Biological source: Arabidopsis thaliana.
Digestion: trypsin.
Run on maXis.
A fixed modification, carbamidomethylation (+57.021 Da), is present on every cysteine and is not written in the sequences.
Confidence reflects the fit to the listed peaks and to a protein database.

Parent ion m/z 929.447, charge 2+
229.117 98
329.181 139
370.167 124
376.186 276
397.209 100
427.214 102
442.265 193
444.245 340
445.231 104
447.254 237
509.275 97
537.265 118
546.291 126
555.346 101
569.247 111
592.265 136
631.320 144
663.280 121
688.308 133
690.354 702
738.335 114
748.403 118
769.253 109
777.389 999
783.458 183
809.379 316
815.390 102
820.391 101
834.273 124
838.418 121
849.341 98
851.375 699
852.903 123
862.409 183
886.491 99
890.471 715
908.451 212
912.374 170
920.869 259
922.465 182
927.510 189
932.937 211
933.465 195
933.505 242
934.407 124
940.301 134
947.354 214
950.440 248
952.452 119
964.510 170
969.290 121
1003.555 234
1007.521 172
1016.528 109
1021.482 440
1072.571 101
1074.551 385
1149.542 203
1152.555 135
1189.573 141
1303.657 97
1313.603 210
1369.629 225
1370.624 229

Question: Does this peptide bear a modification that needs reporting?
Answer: None to report.

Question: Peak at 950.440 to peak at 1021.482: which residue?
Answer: It works out to 71.042, which fits alanine (A) (residue mass 71.037).

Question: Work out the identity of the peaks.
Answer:
- y4, 444.245
- y6 +ED, 688.308
- y7 +Y, 851.375
- y8 +V, 950.440
- y9 +A, 1021.482
- y10 +Q, 1149.542
- y12 +GY, 1369.629
- y14^2 +FL, 815.390
- b2 +VE, 229.117
- b3 +F, 376.186
- b5 +LG, 546.291
- b8 +YQA, 908.451
- b9 +V, 1007.521
- y3-H2O, 329.181
- y4-NH3, 427.214
- b7-NH3, 820.391
- b10-H2O, 1152.555
- y12 13C, 1370.624

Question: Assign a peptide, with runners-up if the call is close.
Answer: VEFLGYQAVYEDPEAK (very strong)
Likely co-fragmented peptide: ILTNLLDPNTSITQASR, charge 2, m/z 929.00; its peaks: b4 442.265, b5 555.346, b7 783.458, y10 1074.551, y11 1189.573